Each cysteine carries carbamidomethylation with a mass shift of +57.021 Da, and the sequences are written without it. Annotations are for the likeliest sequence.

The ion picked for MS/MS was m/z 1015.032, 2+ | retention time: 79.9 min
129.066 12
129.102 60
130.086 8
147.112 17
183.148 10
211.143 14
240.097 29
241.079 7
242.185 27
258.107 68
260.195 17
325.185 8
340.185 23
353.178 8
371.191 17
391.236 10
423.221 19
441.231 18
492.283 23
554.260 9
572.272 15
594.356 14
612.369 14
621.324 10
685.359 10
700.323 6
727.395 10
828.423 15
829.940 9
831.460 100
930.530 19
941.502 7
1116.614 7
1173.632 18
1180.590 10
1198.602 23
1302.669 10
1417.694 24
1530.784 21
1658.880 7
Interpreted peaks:
| m/z | ion |
|---|---|
| 129.102 | y1-H2O |
| 130.086 | y1-NH3 |
| 147.112 | y1 |
| 183.148 | PL-CO internal |
| 211.143 | PL internal |
| 240.097 | b2-H2O |
| 241.079 | b2-NH3 |
| 242.185 | y2-H2O |
| 258.107 | b2 |
| 260.195 | y2 |
| 340.185 | PLE internal |
| 353.178 | b3-H2O |
| 371.191 | b3 |
| 391.236 | y3 |
| 441.231 | PLET internal |
| 492.283 | y4 |
| 572.272 | PLETM internal |
| 594.356 | b5-H2O |
| 612.369 | b5 |
| 621.324 | y5 |
| 685.359 | PLETMI internal |
| 727.395 | b6 |
| 829.940 | y14^2+ |
| 831.460 | y7 |
| 930.530 | y8 |
| 941.502 | y16-H2O^2+ |
| 1116.614 | y9 |
| 1173.632 | y10 |
| 1180.590 | b10-H2O |
| 1198.602 | b10 |
| 1302.669 | y11 |
| 1417.694 | y12 |
| 1530.784 | y13 |
| 1658.880 | y14 |
Sequence: EQIKLDEGWVPLETMIK
Estimated probability: 0.99
Chemical formula: C92H149N21O28S; Calculated mass: 2028.0602 Da; Bond coverage: 14 of 16; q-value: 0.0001; Taxon: Mus musculus; Neutral mass: 2028.049 Da

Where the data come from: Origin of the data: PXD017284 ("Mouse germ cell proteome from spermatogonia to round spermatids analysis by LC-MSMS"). The specimen is from Mus musculus. Protease: trypsin. Acquisition: HCD on Q Exactive HF.